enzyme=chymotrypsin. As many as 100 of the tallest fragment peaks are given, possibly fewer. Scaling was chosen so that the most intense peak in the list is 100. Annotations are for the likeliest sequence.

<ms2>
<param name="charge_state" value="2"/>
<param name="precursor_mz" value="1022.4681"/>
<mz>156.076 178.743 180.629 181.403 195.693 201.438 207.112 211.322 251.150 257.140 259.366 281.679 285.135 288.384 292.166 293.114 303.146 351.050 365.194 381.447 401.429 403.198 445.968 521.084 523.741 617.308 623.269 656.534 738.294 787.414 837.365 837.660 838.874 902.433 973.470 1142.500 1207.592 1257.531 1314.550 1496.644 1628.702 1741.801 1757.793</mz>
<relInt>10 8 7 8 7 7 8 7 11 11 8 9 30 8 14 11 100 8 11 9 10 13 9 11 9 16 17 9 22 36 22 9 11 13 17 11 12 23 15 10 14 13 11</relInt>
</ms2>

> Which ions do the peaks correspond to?
303.146: y2 +HF, 617.308: y5 +SNI, 787.414: y7 +GI, 902.433: y8 +D, 973.470: y9 +A, 1207.592: y11 +SF, 292.166: b2 +KY, 623.269: b5 +ESD, 738.294: b6 +D, 837.365: b7 +V, 1142.500: b10 +SFA, 1257.531: b11 +D, 1314.550: b12 +G, 1628.702: b15 +ISN, 1741.801: b16 +I, 285.135: y2-H2O, 403.198: b3-H2O, 1496.644: b14-H2O, 251.150: int. IH, 293.114: int. YE, 365.194: int. NIH

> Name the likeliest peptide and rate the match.
KYESDDVSFADGISNIHF
Confidence in the match: high

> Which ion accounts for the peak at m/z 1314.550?
Ion b12 is the peak at m/z 1314.550: the first 12 residues (KYESDDVSFADG), charge 1+.